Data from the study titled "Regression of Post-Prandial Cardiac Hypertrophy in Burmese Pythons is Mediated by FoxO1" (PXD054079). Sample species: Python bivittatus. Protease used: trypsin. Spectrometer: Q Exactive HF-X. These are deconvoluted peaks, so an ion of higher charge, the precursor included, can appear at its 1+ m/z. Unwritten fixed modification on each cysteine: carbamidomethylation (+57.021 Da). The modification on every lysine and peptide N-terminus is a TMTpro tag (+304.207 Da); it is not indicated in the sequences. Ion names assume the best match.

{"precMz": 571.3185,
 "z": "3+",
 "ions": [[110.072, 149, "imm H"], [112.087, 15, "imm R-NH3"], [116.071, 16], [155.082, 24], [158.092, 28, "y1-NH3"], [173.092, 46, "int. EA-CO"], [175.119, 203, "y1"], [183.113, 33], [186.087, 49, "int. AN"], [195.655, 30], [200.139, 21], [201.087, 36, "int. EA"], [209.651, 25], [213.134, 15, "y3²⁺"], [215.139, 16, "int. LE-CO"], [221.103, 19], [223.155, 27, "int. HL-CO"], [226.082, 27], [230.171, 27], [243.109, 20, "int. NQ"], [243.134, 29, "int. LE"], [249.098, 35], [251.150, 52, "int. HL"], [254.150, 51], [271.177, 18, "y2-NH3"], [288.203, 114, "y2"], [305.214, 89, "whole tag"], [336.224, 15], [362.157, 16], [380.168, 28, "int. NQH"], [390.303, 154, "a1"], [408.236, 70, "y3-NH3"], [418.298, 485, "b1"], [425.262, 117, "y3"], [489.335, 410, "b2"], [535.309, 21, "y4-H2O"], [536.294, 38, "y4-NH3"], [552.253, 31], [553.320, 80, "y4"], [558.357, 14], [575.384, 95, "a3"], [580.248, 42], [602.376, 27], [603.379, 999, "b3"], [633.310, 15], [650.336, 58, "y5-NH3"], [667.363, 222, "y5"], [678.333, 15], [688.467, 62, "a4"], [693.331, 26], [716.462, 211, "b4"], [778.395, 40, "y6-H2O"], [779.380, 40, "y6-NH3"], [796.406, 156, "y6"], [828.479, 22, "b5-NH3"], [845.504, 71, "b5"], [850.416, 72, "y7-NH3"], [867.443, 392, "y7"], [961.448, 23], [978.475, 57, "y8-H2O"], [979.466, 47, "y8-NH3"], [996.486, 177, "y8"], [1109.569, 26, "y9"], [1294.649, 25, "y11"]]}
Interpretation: IANLEAENQHLR (99%)
PTMs: only the fixed ones | Explained intensity: 90% | Precursor neutral mass: 1710.934 Da